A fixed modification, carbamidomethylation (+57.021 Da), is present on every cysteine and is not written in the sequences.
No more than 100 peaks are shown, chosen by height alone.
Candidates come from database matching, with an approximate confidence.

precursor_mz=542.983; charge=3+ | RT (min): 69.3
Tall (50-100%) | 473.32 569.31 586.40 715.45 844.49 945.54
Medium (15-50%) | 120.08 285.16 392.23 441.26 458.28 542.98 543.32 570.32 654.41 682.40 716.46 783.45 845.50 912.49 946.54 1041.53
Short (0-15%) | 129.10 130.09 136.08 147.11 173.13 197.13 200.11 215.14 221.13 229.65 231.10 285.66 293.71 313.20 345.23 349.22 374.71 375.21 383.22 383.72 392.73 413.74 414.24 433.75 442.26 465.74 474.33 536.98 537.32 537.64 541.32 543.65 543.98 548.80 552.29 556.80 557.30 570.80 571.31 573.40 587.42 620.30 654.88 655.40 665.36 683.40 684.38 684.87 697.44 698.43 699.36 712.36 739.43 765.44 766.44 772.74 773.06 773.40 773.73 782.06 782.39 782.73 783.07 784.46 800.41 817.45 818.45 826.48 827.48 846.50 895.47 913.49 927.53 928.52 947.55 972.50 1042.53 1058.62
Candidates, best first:
- [+43.0058]-RIQQLTEEIGRLK - 0.99
Modifications: carbamylation on the N-terminus
Molecular formula: C69H123N23O22
Calculated monoisotopic mass: 1625.9213 Da
Bond coverage: 11 of 12
Protein match: Nucleoprotein TPR (TPR, P12270)
Observed mass: 1625.927 Da
Residues whose order the peaks leave open: G10-R11
Interpreted peaks:
569.31: b4
844.49: y7
945.54: y8
715.45: y6
473.32: y4
586.40: y5
441.26: b3
682.40: b5
542.98: precursor³⁺
570.32: b4 M+1
845.50: y7 M+1
946.54: y8 M+1
543.32: precursor³⁺ M+1
1041.53: b8
912.49: b7
392.23: b6²⁺
783.45: b6
654.41: a5
285.16: b4²⁺
129.10: y1-H2O
683.40: b5 M+1
826.48: y7-H2O
536.98: precursor-H2O³⁺
383.22: b6-H2O²⁺
913.49: b7 M+1
543.65: precursor³⁺ M+2
349.22: y6-H2O²⁺
147.11: y1
474.33: y4 M+1
130.09: y1-NH3
541.32: a4
293.71: y5²⁺
697.44: y6-H2O
537.32: precursor-H2O³⁺ M+1
442.26: b3 M+1
765.44: b6-H2O
413.74: y7-H2O²⁺
197.13: internal-LT-H2O
846.50: y7 M+2
766.44: b6-H2O M+1
200.11: b1
827.48: y7-H2O M+1
392.73: b6²⁺ M+1
1042.53: b8 M+1
784.46: b6 M+1
313.20: b2
927.53: y8-H2O
947.55: y8 M+2
383.72: b6-NH3²⁺
552.29: b4-NH3
1058.62: y9
231.10: internal-TE
895.47: b7-NH3
215.14: internal-LT
698.43: y6-NH3
684.38: b11²⁺
221.13: b3²⁺
543.98: precursor³⁺ M+3
414.24: y7-H2O²⁺ M+1
285.66: b4²⁺ M+1

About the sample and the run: Origin (species): Homo sapiens. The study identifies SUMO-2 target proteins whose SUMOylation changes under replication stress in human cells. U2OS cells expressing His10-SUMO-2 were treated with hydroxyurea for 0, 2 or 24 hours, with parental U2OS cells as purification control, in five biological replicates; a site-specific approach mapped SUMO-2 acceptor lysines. Digestion of the proteins employed trypsin. MS/MS fragmentation: HCD.